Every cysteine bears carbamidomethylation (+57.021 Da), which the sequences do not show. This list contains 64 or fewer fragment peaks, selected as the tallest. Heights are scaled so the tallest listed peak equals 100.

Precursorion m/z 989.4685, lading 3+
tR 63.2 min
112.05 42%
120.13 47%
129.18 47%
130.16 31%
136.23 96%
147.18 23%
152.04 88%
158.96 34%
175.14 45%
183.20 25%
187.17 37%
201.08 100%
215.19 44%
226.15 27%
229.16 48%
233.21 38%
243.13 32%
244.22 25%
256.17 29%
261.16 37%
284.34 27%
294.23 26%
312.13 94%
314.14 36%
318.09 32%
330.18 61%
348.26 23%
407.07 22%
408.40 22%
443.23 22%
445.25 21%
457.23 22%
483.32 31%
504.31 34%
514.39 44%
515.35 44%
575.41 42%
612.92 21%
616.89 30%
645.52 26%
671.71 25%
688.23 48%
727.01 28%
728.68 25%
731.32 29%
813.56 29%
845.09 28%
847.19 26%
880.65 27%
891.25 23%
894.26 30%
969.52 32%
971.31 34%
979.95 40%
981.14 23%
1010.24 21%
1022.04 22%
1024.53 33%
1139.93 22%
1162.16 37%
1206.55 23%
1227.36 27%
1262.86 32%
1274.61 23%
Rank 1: DITLAMDCAASEFYKDGKYVLAGEGNK, probability 90%
Modifications: only the fixed ones
Chemical formula: C129H200N32O44S2
Theoretical neutral mass: 2965.3838 Da
Error: -0.0 ppm
Matched intensity: 34%
Neutral mass: 2965.384 Da
Annotation: 201.08 a2, 136.23 immonium Y, 330.18 b3, 229.16 b2, 129.18 y1-H2O, 120.13 immonium F, 514.39 b5, 575.41 y6, 261.16 y2, 504.31 y5, 243.13 y2-H2O, 1262.86 y23++, 318.09 y3, 845.09 y15++, 1227.36 y22++, 147.18 y1, 443.23 b4, 1139.93 b20++

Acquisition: Species of origin: Escherichia coli. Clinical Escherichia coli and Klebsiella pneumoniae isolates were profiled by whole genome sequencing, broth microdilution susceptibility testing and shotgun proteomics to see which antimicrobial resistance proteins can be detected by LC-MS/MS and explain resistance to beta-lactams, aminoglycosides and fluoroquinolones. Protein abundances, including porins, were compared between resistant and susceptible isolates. Overnight Mueller-Hinton II broth cultures pelleted; lysis in deoxycholate buffer with heat and sonication, reduction, alkylation, acetone precipitation, trypsin digestion; nano-LC C18 90-min gradient, Orbitrap Fusion Lumos DDA, HCD with ion trap MS/MS. Recorded for this sample: material: cell pellet; medium: Mueller-Hinton II broth; time: overnight culture. Enzymatic digestion was performed using trypsin. Acquisition: HCD on Orbitrap Fusion Lumos. Fragment tolerance: 0.5 m/z.